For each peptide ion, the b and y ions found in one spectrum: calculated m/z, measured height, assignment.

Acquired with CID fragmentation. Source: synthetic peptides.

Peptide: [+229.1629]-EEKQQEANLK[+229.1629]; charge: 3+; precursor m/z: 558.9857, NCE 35
245.1835:1% [y2^2] 302.2050:2% [y3^2] 308.6788:4% [b3^2] 337.7236:2% [y4^2] 359.2128:2% [b1] 372.7081:6% [b4^2]
376.2757:100% [y1] 402.2448:4% [y5^2] 436.7374:10% [b5^2] 466.2741:12% [y6^2] 488.2554:10% [b2] 489.3598:40% [y2]
501.2587:40% [b6^2] 530.3034:11% [y7^2] 536.7772:75% [b7^2] 594.3509:15% [y8^2] 603.4027:58% [y3] 616.3503:9% [b3]
650.3408:54% [b9^2] 658.8722:5% [y9^2] 674.4398:44% [y4] 744.4089:9% [b4] 803.4824:16% [y5] 872.4675:4% [b5]
931.5410:2% [y6]

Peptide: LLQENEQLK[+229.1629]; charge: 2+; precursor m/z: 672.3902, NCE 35
355.2340:8% [b3] 373.7341:1% [y4^2] 376.2757:100% [y1] 430.7556:2% [y5^2] 484.2766:12% [b4] 489.3598:55% [y2]
559.3062:74% [y7^2] 598.3195:14% [b5] 615.8482:12% [y8^2] 617.4184:51% [y3] 727.3621:15% [b6] 746.4610:18% [y4]
855.4207:9% [b7] 860.5039:25% [y5] 968.5048:27% [b8] 989.5465:24% [y6] 1117.6051:4% [y7]

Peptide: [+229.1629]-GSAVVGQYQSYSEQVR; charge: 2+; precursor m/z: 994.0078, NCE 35
287.1917:2% [b1] 374.2237:17% [b2] 402.2459:9% [y3] 445.2608:46% [b3] 531.2885:3% [y4] 544.3292:73% [b4]
618.3206:10% [y5] 643.3976:48% [b5] 644.3018:7% [y10^2] 700.4191:14% [b6] 781.3839:10% [y6] 828.4777:37% [b7]
850.9156:3% [y15^2] 868.4159:22% [y7] 996.4745:3% [y8] 1119.5996:23% [b9] 1159.5378:32% [y9] 1206.6316:9% [b10]
1287.5964:12% [y10] 1344.6179:100% [y11] 1369.6949:10% [b11] 1443.6863:60% [y12] 1456.7269:6% [b12] 1542.7546:18% [y13]
1585.7695:13% [b13] 1613.7919:9% [y14] 1700.8239:7% [y15] 1713.8281:6% [b14] 1812.8966:13% [b15]

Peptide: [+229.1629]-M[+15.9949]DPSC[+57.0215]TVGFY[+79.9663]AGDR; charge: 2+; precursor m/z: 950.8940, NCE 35
347.1674:1% [y3] 377.2056:3% [b1] 418.2045:2% [y4] 492.2325:48% [b2] 661.2341:5% [y5] 676.3173:2% [b4]
808.3026:3% [y6] 836.3480:3% [b5] 865.3240:29% [y7] 937.3957:3% [b6] 964.3924:6% [y8] 1036.4641:13% [b7]
1065.4401:5% [y9] 1093.4856:2% [b8] 1225.4707:2% [y10] 1240.5540:5% [b9] 1312.5028:10% [y11] 1409.5555:100% [y12]
1483.5836:2% [b10] 1524.5825:5% [y13] 1554.6207:1% [b11] 1726.6692:10% [b13]

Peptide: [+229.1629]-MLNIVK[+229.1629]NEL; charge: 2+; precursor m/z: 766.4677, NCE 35
361.2107:26% [b1] 472.8026:1% [y6^2] 474.2948:21% [b2] 579.3777:46% [b6^2] 588.3377:44% [b3] 636.3991:29% [b7^2]
700.9204:94% [b8^2] 701.4218:100% [b4] 732.4453:40% [y4] 800.4902:25% [b5] 831.5137:42% [y5] 944.5978:18% [y6]
1058.6407:37% [y7] 1157.7480:2% [b6] 1171.7247:34% [y8]

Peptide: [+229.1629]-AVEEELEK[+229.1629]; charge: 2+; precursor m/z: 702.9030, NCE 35
301.2073:62% [b1] 376.2757:100% [y1] 400.2757:60% [b2] 503.2687:9% [y6^2] 505.3183:50% [y2] 529.3184:74% [b3]
618.4024:88% [y3] 658.3609:61% [b4] 747.4450:68% [y4] 787.4035:89% [b5] 876.4876:60% [y5] 900.4876:52% [b6]
1005.5302:78% [y6] 1029.5302:76% [b7] 1104.5986:78% [y7]

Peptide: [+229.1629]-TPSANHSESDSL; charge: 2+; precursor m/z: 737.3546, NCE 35
331.2179:6% [b1] 419.2245:12% [b6^2] 462.7405:12% [b7^2] 515.3027:2% [b3] 527.2618:29% [b8^2] 550.2355:2% [y5]
570.7778:18% [b9^2] 572.2493:2% [y11^2] 586.3398:5% [b4] 628.2913:100% [b10^2] 637.2675:9% [y6] 671.8073:44% [b11^2]
700.3827:20% [b5] 774.3264:7% [y7] 837.4417:20% [b6] 888.3694:2% [y8] 924.4736:9% [b7] 959.4065:1% [y9]
1053.5162:3% [b8] 1143.4912:8% [y11]